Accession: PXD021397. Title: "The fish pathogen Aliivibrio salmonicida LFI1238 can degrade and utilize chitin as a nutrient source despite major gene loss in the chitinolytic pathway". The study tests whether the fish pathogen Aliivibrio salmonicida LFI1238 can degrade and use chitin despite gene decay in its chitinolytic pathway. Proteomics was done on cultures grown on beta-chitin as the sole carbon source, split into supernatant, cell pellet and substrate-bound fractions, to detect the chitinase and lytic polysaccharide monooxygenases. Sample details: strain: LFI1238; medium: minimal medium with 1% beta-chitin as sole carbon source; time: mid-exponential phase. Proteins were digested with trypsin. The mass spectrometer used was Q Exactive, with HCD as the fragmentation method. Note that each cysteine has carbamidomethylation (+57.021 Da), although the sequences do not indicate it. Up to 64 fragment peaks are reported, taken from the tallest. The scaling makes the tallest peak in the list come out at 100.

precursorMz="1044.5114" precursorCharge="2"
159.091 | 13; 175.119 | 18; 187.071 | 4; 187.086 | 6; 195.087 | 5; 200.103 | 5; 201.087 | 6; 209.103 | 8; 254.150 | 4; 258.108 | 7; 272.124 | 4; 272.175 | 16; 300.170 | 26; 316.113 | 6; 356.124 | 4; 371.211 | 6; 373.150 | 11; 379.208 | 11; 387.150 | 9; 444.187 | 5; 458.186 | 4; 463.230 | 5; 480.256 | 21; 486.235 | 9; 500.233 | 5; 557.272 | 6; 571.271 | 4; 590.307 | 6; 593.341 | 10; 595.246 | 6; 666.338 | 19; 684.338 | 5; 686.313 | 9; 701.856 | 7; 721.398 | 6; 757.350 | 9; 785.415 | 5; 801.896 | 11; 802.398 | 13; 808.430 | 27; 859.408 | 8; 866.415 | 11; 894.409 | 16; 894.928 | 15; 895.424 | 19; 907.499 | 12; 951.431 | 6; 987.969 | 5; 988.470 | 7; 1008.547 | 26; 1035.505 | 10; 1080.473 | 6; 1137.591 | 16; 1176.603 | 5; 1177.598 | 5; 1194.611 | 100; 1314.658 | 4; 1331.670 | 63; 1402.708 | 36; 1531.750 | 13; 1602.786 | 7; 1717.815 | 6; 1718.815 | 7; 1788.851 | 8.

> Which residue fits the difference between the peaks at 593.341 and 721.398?
A difference of 128.057 is observed; it matches glutamine (Q), residue mass 128.059.

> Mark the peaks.
175.119 -> y1 +R, 379.208 -> y3 +GF, 480.256 -> y4 +T, 593.341 -> y5 +I, 721.398 -> y6 +Q, 808.430 -> y7 +S, 907.499 -> y8 +V, 1008.547 -> y9 +T, 1137.591 -> y10 +E, 1194.611 -> y11 +G, 1331.670 -> y12 +H, 666.338 -> y12 2+, 1402.708 -> y13 +A, 701.856 -> y13 2+, 1531.750 -> y14 +E, 1602.786 -> y15 +A, 801.896 -> y15 2+, 1717.815 -> y16 +D, 859.408 -> y16 2+, 1788.851 -> y17 +A, 894.928 -> y17 2+, 987.969 -> y18 2+ +W, 300.170 -> b2 +LW, 371.211 -> b3 +A, 486.235 -> b4 +D, 557.272 -> b5 +A, 686.313 -> b6 +E, 757.350 -> b7 +A, 894.409 -> b8 +H, 951.431 -> b9 +G, 1080.473 -> b10 +E, 463.230 -> y4-NH3, 1176.603 -> y11-H2O, 272.175 -> a2, 866.415 -> a8, 1035.505 -> prec-H2O 2+, 187.071 -> AD internal, 195.087 -> HG internal, 201.087 -> AE internal, 209.103 -> AH internal, 258.108 -> ADA internal, 272.124 -> AEA internal, 316.113 -> DAE internal, 373.150 -> WAD internal, 387.150 -> ADAE internal, 444.187 -> WADA internal, 159.091 -> imm. W, 802.398 -> y15 2+ M+1, 895.424 -> y17 2+ M+1, 988.470 -> y18 2+ M+1, 1177.598 -> y11-H2O M+1, 1718.815 -> y16 M+1

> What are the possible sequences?
1) LWADAEAHGETVSQITGFR (prob. 0.99)

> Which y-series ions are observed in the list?
y1, y3, y4, y5, y6, y7, y8, y9, y10, y11, y12, y13, y14, y15, y16, y17 and y18.

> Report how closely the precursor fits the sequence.
Error +0.5 ppm vs. calculated m/z 1044.5109.

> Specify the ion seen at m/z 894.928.
Assignment for m/z 894.928: y17 2+, i.e. the last 17 residues (ADAEAHGETVSQITGFR), charge 2+.

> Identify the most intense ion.
Identity of m/z 1194.611: y11 - the last 11 residues (GETVSQITGFR), charge 1+.